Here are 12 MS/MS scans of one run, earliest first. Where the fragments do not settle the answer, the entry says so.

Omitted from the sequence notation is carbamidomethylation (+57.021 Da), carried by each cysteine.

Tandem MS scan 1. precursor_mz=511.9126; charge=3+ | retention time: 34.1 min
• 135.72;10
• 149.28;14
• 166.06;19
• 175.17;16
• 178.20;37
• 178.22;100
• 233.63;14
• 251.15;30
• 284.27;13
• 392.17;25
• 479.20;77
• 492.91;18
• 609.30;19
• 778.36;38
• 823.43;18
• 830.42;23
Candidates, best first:
1) IHQETFGK(+114.04)SGCR	strong
PTMs: a diglycine remnant of ubiquitin on K8
Monoisotopic mass: 1532.7154 Da
Protein match: Splicing factor 3B subunit 3 (SF3B3, Q15393)
Neutral mass: 1532.716 Da
Peak identities:
• 135.72;10 <?>
• 149.28;14 <?>
• 166.06;19 <?>
• 175.17;16 <?>
• 178.20;37 <?>
• 178.22;100 <?>
• 233.63;14 <?>
• 251.15;30 <b2>
• 284.27;13 <?>
• 392.17;25 <y3>
• 479.20;77 <y4>
• 492.91;18 <?>
• 609.30;19 <b5>
• 778.36;38 <y6>
• 823.43;18 <?>
• 830.42;23 <?>

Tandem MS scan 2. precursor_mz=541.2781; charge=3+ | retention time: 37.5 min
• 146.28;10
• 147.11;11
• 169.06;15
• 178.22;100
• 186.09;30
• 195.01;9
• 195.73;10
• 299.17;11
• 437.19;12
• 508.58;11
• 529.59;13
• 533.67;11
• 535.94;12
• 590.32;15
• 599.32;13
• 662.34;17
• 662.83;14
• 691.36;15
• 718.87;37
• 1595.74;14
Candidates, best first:
1) GQLNK(+114.04)EFTGKEEK	strong
PTMs: a diglycine remnant of ubiquitin on K5
Monoisotopic mass: 1620.8107 Da
Protein match: Fanconi anemia group D2 protein (FANCD2, Q9BXW9)
Neutral mass: 1620.812 Da
Peak identities:
• 146.28;10 <?>
• 147.11;11 <y1>
• 169.06;15 <b2-NH3>
• 178.22;100 <?>
• 186.09;30 <b2>
• 195.01;9 <?>
• 195.73;10 <?>
• 299.17;11 <b3>
• 437.19;12 <?>
• 508.58;11 <?>
• 529.59;13 <?>
• 533.67;11 <?>
• 535.94;12 <?>
• 590.32;15 <y5>
• 599.32;13 <?>
• 662.34;17 <y10++>
• 662.83;14 <?>
• 691.36;15 <y6>
• 718.87;37 <y11++>
• 1595.74;14 <?>

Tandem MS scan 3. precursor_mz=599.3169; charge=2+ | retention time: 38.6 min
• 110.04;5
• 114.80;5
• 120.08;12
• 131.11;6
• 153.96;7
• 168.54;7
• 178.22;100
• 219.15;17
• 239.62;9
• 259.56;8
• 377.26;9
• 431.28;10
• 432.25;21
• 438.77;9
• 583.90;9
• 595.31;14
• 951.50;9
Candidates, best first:
1) VFNK(+114.04)YPTSK	strong
PTMs: a diglycine remnant of ubiquitin on K4
Monoisotopic mass: 1196.6190 Da
Protein match: Activating signal cointegrator 1 complex subunit 3 (ASCC3, Q8N3C0)
Neutral mass: 1196.619 Da
Peak identities:
• 110.04;5 <?>
• 114.80;5 <?>
• 120.08;12 <immonium F>
• 131.11;6 <?>
• 153.96;7 <?>
• 168.54;7 <?>
• 178.22;100 <?>
• 219.15;17 <a2>
• 239.62;9 <?>
• 259.56;8 <?>
• 377.26;9 <?>
• 431.28;10 <?>
• 432.25;21 <y4>
• 438.77;9 <?>
• 583.90;9 <?>
• 595.31;14 <y5>
• 951.50;9 <y7>

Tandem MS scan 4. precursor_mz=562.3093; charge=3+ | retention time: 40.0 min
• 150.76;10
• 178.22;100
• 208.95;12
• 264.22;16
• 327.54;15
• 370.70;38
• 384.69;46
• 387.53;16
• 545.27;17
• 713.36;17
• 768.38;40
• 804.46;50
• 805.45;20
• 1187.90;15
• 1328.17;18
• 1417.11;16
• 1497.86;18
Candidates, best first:
1) FTRPEHLGSSAK(+114.04)IK	weak
Neutral mass: 1683.906 Da
Peak identities:
• 150.76;10 <?>
• 178.22;100 <?>
• 208.95;12 <?>
• 264.22;16 <?>
• 327.54;15 <?>
• 370.70;38 <?>
• 384.69;46 <b6++>
• 387.53;16 <?>
• 545.27;17 <?>
• 713.36;17 <b12++>
• 768.38;40 <b6>
• 804.46;50 <y7>
• 805.45;20 <?>
• 1187.90;15 <?>
• 1328.17;18 <?>
• 1417.11;16 <?>
• 1497.86;18 <?>

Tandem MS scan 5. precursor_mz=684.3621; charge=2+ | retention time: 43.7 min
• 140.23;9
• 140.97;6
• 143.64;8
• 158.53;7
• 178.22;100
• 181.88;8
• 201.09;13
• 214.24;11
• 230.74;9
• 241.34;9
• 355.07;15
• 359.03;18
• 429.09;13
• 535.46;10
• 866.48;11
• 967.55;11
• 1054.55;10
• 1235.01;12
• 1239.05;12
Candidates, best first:
1) EALSTTFK(+114.04)TQK	moderate
2) EALSTTFKTQK(+114.04)	very weak
Protein match: Regulation of nuclear pre-mRNA domain-containing protein 2 (RPRD2, Q5VT52)
Neutral mass: 1366.710 Da
Peak identities (best match):
• 140.23;9 <?>
• 140.97;6 <?>
• 143.64;8 <?>
• 158.53;7 <?>
• 178.22;100 <?>
• 181.88;8 <?>
• 201.09;13 <b2>
• 214.24;11 <?>
• 230.74;9 <?>
• 241.34;9 <?>
• 355.07;15 <?>
• 359.03;18 <?>
• 429.09;13 <?>
• 535.46;10 <?>
• 866.48;11 <y6>
• 967.55;11 <?>
• 1054.55;10 <y8>
• 1235.01;12 <?>
• 1239.05;12 <?>

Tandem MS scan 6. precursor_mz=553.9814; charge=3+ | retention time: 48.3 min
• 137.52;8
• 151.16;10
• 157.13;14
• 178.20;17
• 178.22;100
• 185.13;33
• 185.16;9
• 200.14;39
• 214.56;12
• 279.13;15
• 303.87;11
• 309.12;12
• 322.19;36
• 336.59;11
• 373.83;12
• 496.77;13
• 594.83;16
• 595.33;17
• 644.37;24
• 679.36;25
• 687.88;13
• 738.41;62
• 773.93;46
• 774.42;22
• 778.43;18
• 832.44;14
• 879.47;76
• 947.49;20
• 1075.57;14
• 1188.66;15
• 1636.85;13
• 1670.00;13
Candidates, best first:
1) LATSVLKDEK(+114.04)SNLK	weak
2) LATSVLKDEKSNLK(+114.04)	weak
Protein match: RNA polymerase-associated protein CTR9 homolog (CTR9, Q6PD62)
Neutral mass: 1658.922 Da
Peak identities (best match):
• 137.52;8 <?>
• 151.16;10 <?>
• 157.13;14 <a2>
• 178.20;17 <?>
• 178.22;100 <?>
• 185.13;33 <b2>
• 185.16;9 <?>
• 200.14;39 <?>
• 214.56;12 <?>
• 279.13;15 <?>
• 303.87;11 <?>
• 309.12;12 <?>
• 322.19;36 <?>
• 336.59;11 <?>
• 373.83;12 <?>
• 496.77;13 <?>
• 594.83;16 <y9++>
• 595.33;17 <y9++ iso1>
• 644.37;24 <y10++>
• 679.36;25 <y11-NH3++>
• 687.88;13 <y11++>
• 738.41;62 <y12++>
• 773.93;46 <y13++>
• 774.42;22 <?>
• 778.43;18 <?>
• 832.44;14 <y6>
• 879.47;76 <?>
• 947.49;20 <y7>
• 1075.57;14 <y8>
• 1188.66;15 <y9>
• 1636.85;13 <?>
• 1670.00;13 <?>

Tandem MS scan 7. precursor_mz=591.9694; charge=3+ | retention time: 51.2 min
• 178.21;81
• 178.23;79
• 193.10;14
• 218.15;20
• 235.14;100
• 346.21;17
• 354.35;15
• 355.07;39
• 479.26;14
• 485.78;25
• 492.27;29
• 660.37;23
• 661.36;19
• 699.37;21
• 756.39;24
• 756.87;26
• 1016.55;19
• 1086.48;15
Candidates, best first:
1) YVFGYQK(+114.04)NSNIQAK	strong
PTMs: a diglycine remnant of ubiquitin on K7
Monoisotopic mass: 1772.8846 Da
Protein match: SHC SH2 domain-binding protein 1 (SHCBP1, Q8NEM2)
Neutral mass: 1772.886 Da
Peak identities:
• 178.21;81 <?>
• 178.23;79 <?>
• 193.10;14 <?>
• 218.15;20 <y2>
• 235.14;100 <a2>
• 346.21;17 <y3>
• 354.35;15 <?>
• 355.07;39 <?>
• 479.26;14 <?>
• 485.78;25 <?>
• 492.27;29 <?>
• 660.37;23 <y6>
• 661.36;19 <?>
• 699.37;21 <?>
• 756.39;24 <y12++>
• 756.87;26 <?>
• 1016.55;19 <y8>
• 1086.48;15 <?>

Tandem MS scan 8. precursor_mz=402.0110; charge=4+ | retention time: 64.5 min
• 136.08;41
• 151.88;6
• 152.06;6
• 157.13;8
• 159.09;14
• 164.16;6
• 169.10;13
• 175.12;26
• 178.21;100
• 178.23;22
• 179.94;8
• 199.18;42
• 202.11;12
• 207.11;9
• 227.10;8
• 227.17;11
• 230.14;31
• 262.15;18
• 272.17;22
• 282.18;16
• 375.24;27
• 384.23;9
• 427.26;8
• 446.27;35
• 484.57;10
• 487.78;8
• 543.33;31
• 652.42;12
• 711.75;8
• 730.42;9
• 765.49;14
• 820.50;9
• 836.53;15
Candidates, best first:
1) LLALK(+114.04)KPALPALSR	weak
2) LLALKK(+114.04)PALPALSR	weak
Protein match: Mitochondrial fission regulator 1-like (MTFR1L, Q9H019)
Neutral mass: 1604.015 Da
Peak identities (best match):
• 136.08;41 <?>
• 151.88;6 <?>
• 152.06;6 <?>
• 157.13;8 <?>
• 159.09;14 <?>
• 164.16;6 <?>
• 169.10;13 <?>
• 175.12;26 <y1>
• 178.21;100 <?>
• 178.23;22 <?>
• 179.94;8 <?>
• 199.18;42 <a2>
• 202.11;12 <?>
• 207.11;9 <?>
• 227.10;8 <?>
• 227.17;11 <b2>
• 230.14;31 <?>
• 262.15;18 <y2>
• 272.17;22 <y5++>
• 282.18;16 <int(PAL)>
• 375.24;27 <y3>
• 384.23;9 <?>
• 427.26;8 <?>
• 446.27;35 <y4>
• 484.57;10 <?>
• 487.78;8 <?>
• 543.33;31 <y5>
• 652.42;12 <?>
• 711.75;8 <?>
• 730.42;9 <?>
• 765.49;14 <?>
• 820.50;9 <?>
• 836.53;15 <?>

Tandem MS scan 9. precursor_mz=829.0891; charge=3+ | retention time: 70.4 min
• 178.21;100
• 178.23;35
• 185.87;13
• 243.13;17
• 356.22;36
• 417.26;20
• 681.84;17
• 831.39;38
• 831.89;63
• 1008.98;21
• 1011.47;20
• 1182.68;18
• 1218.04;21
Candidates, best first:
1) ELLILQGGPPQSCTDVK(+114.04)TQMR	weak
Neutral mass: 2484.245 Da
Peak identities:
• 178.21;100 <?>
• 178.23;35 <?>
• 185.87;13 <?>
• 243.13;17 <b2>
• 356.22;36 <b3>
• 417.26;20 <?>
• 681.84;17 <?>
• 831.39;38 <y13++>
• 831.89;63 <y13++ iso1>
• 1008.98;21 <y17++>
• 1011.47;20 <?>
• 1182.68;18 <?>
• 1218.04;21 <?>

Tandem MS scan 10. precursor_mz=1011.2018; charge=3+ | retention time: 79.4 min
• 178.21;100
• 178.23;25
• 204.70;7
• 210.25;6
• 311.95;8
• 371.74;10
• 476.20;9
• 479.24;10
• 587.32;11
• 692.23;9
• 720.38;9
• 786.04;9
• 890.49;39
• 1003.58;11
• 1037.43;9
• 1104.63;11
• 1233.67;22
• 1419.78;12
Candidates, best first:
1) SLSGK(+114.04)PSGSLGIVSNNSVETIGLLQSTSGK	strong
PTMs: a diglycine remnant of ubiquitin on K5
Monoisotopic mass: 3030.5833 Da
Protein match: Zinc finger protein 281 (ZNF281, Q9Y2X9)
Neutral mass: 3030.584 Da
Peak identities:
• 178.21;100 <?>
• 178.23;25 <?>
• 204.70;7 <?>
• 210.25;6 <?>
• 311.95;8 <?>
• 371.74;10 <?>
• 476.20;9 <?>
• 479.24;10 <y5>
• 587.32;11 <b5>
• 692.23;9 <?>
• 720.38;9 <y7>
• 786.04;9 <?>
• 890.49;39 <y9>
• 1003.58;11 <y10>
• 1037.43;9 <?>
• 1104.63;11 <y11>
• 1233.67;22 <y12>
• 1419.78;12 <y14>

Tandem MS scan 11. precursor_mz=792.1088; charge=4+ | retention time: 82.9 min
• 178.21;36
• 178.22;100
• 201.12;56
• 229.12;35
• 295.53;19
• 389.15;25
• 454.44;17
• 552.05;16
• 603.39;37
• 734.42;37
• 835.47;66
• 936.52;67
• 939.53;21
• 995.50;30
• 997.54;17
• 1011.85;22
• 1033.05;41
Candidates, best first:
1) VECYDYDNDGSHDLIGTFQTTMTK(+114.04)LK	weak
Neutral mass: 3164.406 Da
Peak identities:
• 178.21;36 <?>
• 178.22;100 <?>
• 201.12;56 <a2>
• 229.12;35 <b2>
• 295.53;19 <?>
• 389.15;25 <b3>
• 454.44;17 <?>
• 552.05;16 <?>
• 603.39;37 <y4>
• 734.42;37 <y5>
• 835.47;66 <y6>
• 936.52;67 <y7>
• 939.53;21 <?>
• 995.50;30 <?>
• 997.54;17 <?>
• 1011.85;22 <?>
• 1033.05;41 <?>

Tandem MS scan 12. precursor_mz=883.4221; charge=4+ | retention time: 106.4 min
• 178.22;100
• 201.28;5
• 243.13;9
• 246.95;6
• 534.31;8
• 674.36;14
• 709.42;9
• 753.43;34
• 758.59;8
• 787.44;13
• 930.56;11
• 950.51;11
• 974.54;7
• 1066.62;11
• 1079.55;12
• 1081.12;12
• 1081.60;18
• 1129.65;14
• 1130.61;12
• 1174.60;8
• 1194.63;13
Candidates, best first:
1) AGFDSDYDQALADIRENEQSLLEYLEK(+114.04)QR	weak
Neutral mass: 3529.659 Da
Peak identities:
• 178.22;100 <?>
• 201.28;5 <?>
• 243.13;9 <?>
• 246.95;6 <?>
• 534.31;8 <?>
• 674.36;14 <y4>
• 709.42;9 <?>
• 753.43;34 <?>
• 758.59;8 <?>
• 787.44;13 <y5>
• 930.56;11 <?>
• 950.51;11 <y6>
• 974.54;7 <?>
• 1066.62;11 <?>
• 1079.55;12 <y7>
• 1081.12;12 <?>
• 1081.60;18 <?>
• 1129.65;14 <?>
• 1130.61;12 <?>
• 1174.60;8 <y18++>
• 1194.63;13 <?>

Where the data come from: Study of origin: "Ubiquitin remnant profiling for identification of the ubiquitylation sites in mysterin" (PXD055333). The sample originates from Homo sapiens. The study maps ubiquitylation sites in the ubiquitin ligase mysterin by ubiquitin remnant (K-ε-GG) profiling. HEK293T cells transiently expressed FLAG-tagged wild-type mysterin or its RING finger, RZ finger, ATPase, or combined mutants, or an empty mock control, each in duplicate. Proteins were proteolysed with trypsin. Fragmentation: HCD; instrument: Orbitrap Fusion Lumos.